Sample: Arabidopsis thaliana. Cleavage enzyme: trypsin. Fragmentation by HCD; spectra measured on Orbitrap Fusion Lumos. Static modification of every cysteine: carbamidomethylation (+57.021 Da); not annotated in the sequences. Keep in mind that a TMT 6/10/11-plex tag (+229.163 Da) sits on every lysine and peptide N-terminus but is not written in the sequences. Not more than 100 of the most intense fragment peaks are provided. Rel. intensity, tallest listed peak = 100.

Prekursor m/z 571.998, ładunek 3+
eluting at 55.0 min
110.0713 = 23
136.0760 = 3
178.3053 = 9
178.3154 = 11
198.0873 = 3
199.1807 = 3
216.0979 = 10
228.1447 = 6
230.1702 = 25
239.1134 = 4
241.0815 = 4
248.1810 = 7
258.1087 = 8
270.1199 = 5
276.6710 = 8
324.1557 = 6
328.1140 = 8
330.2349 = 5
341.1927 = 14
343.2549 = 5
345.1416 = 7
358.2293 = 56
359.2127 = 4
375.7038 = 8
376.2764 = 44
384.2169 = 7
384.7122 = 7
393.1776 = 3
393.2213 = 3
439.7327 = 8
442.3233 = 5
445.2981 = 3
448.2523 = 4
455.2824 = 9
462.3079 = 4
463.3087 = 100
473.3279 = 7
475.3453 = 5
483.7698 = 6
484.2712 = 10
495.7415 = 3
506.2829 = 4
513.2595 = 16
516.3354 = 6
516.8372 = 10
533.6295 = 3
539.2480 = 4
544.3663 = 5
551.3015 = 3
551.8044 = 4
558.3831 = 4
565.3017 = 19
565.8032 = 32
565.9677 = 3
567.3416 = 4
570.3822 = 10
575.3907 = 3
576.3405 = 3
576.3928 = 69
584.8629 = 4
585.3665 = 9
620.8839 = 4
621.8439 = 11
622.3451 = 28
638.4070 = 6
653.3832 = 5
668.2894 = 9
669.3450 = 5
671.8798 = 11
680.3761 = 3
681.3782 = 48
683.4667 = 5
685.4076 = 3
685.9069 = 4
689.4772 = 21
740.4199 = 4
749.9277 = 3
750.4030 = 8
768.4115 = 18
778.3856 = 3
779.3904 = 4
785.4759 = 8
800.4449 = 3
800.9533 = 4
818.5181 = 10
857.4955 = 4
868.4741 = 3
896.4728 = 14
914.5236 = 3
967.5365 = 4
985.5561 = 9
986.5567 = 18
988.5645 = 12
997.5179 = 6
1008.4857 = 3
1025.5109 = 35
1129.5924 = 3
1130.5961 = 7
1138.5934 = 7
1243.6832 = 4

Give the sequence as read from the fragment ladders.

Precursor record: m/z 571.998 | charge 3+ | neutral mass 1712.972 Da.

Series: y; read from: C-terminus; start: water plus a proton (19.018):
y1 376.2764: +357.2586 = K(+229.16)
y2 463.3087: +87.0323 = S
y3 576.3928: +113.0841 = L/I
y4 689.4772: +113.0844 = L/I
y5 818.5181: +129.0409 = E
From the last y ion to the whole peptide (MH+): 895.46 = an open gap

b series, read from the N-terminus, starting from a proton (1.007):
b1 358.2293: +357.2220 = Q with the terminal +229.16
b2 455.2824: +97.0531 = P
b4 681.3782: +226.0958 = maybe E + P; order not shown
b5 768.4115: +87.0333 = S
b6 896.4728: +128.0613 = Q
b7 1025.5109: +129.0381 = E
b8 1138.5934: +113.0825 = L/I
Subtracting water and the last b ion from MH+: 557.38 = an open gap

Putting the steps together: QP{226.0958}SQELLSK. This is not a full sequence. L = Leu or Ile.

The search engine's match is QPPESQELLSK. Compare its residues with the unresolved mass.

PE weighs 226.095, for the gap of 226.0958.
Whole peptide: calculated 1712.971 Da, measured 1712.972.

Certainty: 0.99
Assigned peaks: 198.0873 -> int(SQ-H2O) | 216.0979 -> int(SQ) | 230.1702 -> intact tag | 258.1087 -> int(QE) | 324.1557 -> int(PPE) | 330.2349 -> a1 | 345.1416 -> int(ESQ) | 358.2293 -> b1 | 376.2764 -> y1 | 445.2981 -> y2-H2O | 455.2824 -> b2 | 463.3087 -> y2 | 539.2480 -> int(PPESQ) | 558.3831 -> y3-H2O | 576.3928 -> y3 | 621.8439 -> y9-NH3 2+ | 653.3832 -> a4 | 668.2894 -> int(PPESQE) | 681.3782 -> b4 | 689.4772 -> y4 | 740.4199 -> a5 | 750.4030 -> b5-H2O | 768.4115 -> b5 | 818.5181 -> y5 | 857.4955 -> precursor 2+ | 868.4741 -> a6 | 896.4728 -> b6 | 997.5179 -> a7 | 1008.4857 -> b7-NH3 | 1025.5109 -> b7 | 1138.5934 -> b8